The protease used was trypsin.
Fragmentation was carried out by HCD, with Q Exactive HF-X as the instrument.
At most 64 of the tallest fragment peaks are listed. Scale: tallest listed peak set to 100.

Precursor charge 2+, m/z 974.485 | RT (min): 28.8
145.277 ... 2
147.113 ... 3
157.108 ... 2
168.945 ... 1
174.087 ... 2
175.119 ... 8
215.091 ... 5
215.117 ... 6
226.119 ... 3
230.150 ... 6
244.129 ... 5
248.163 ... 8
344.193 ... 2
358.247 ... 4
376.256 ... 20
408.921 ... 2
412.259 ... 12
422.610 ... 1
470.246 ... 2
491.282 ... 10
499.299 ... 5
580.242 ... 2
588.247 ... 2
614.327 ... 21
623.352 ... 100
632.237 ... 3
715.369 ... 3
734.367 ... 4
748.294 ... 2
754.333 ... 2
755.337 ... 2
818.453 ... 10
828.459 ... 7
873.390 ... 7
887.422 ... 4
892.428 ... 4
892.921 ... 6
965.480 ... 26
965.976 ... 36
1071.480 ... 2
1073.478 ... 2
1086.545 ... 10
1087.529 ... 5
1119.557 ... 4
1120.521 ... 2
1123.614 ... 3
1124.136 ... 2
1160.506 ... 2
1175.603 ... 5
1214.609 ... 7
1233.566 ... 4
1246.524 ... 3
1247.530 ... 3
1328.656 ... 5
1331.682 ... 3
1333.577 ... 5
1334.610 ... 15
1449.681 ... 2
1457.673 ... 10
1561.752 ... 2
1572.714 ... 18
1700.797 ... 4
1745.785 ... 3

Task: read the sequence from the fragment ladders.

Neutral precursor mass: 1946.955 Da, from m/z 974.485 at charge 2+.

y fragments, read from the C-terminus, starting with one water and one proton (19.018):
y1 147.113: +128.095 = K
y2 248.163: +101.050 = T
y3 376.256: +128.093 = K
y4 491.282: +115.026 = D
y6 734.367: +243.085 = maybe D + Q, or E + N, or G + W; order not shown
y(n) 1120.521: +386.154 = residues not identified by this step
y(n) 1449.681: +329.160 = residues not identified by this step
Taking the last y ion from MH+ leaves 498.28 = residues not identified by this step

Start at 1.007 (a proton) and follow the b series from the N-terminus:
b(n) 499.299: +498.292 = residues not identified by this step
b(n) 614.327: +115.028 = D
b(n) 715.369: +101.042 = T
b(n) 828.459: +113.090 = L/I
b(n) 1086.545: +258.086 = tentatively E + E
b(n) 1214.609: +128.064 = Q
b(n) 1328.656: +114.047 = N
b(n) 1572.714: +244.058 = maybe D + E; order not shown
b(n) 1700.797: +128.083 = K
MH+ - H2O - last b ion: 229.16 = maybe K + T; order not shown

The complement of y 491.282 lies 129.03 from b 1328.656: E

So far the sequence reads <gap 498.292>DTL<gap 258.086>QNEDKTK, with masses in place of the unread parts. Each L may be isoleucine.

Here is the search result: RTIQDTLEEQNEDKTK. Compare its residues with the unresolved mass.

The gap of 498.292 is RTIQ, calculated 498.291.
The gap of 258.086 is EE, calculated 258.085.
Whole peptide: calculated 1946.955 Da, measured 1946.955.

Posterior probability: 0.99
Annotated peaks: 147.113: y1; 230.150: y2-H2O; 244.129: internal-DK; 248.163: y2; 358.247: y3-H2O; 376.256: y3; 470.246: b8-H2O++; 491.282: y4; 499.299: b4; 614.327: b5; 715.369: b6; 734.367: y6; 828.459: b7; 887.422: y15-H2O++; 892.428: b15-H2O++; 892.921: b15-NH3++; 965.480: prec-H2O++; 965.976: prec-NH3++; 1086.545: b9; 1120.521: y9; 1214.609: b10; 1328.656: b11; 1449.681: y12; 1457.673: b12; 1572.714: b13; 1700.797: b14